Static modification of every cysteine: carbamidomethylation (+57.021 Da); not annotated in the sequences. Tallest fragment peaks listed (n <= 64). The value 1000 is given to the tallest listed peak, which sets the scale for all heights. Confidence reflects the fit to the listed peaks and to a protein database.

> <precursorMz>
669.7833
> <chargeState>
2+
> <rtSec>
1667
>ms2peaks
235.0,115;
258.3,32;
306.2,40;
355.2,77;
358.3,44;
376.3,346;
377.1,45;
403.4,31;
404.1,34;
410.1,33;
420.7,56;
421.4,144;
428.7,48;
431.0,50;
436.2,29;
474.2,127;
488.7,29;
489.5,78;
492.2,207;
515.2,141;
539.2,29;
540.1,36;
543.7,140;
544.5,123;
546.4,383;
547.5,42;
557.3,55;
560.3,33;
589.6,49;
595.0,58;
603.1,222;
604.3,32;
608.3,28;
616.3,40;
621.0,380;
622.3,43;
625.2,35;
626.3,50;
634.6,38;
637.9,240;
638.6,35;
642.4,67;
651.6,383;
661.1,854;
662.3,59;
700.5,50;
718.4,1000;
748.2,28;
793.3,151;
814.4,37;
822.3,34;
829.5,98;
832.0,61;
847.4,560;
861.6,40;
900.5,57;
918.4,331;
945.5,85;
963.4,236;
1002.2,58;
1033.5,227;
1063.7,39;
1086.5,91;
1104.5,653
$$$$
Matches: {"SM(+15.99)ADAEGDGLGGSR": "99%"}
Chemical formula: C50H83N17O24S
Error: +0.2 ppm
Share of listed intensity explained: 75%
Bonds covered: 9 of 13
Protein's organism: Nephila pilipes
Observed mass: 1337.552 Da
Residues the ladder does not order: G7-D8, G11-R14
Peaks accounted for: 718.4 -> y8 | 661.1 -> p-H2O++ | 1104.5 -> y12 | 847.4 -> y9 | 546.4 -> y6 | 621.0 -> b6 | 376.3 -> y4 | 918.4 -> y10 | 963.4 -> b10 | 1033.5 -> y11 | 603.1 -> b6-H2O | 492.2 -> b5 | 793.3 -> b8 | 421.4 -> b4 | 543.7 -> y12-H2O++ | 474.2 -> b5-H2O | 235.0 -> b2 | 829.5 -> y9-H2O | 1086.5 -> y12-H2O | 945.5 -> b10-H2O | 489.5 -> y5 | 900.5 -> y10-H2O | 626.3 -> y13++ | 377.1 -> y4 13C | 358.3 -> y4-H2O | 547.5 -> y6 13C | 306.2 -> b3 | 822.3 -> a9 | 604.3 -> b6-H2O 13C

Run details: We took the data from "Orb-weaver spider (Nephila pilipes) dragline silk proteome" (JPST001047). Organism: Nephila pilipes. Experimental condition: material: dragline silk. Digest: trypsin. Acquisition was done on LTQ Orbitrap. Fragment masses are of low resolution, good to about 0.5 m/z.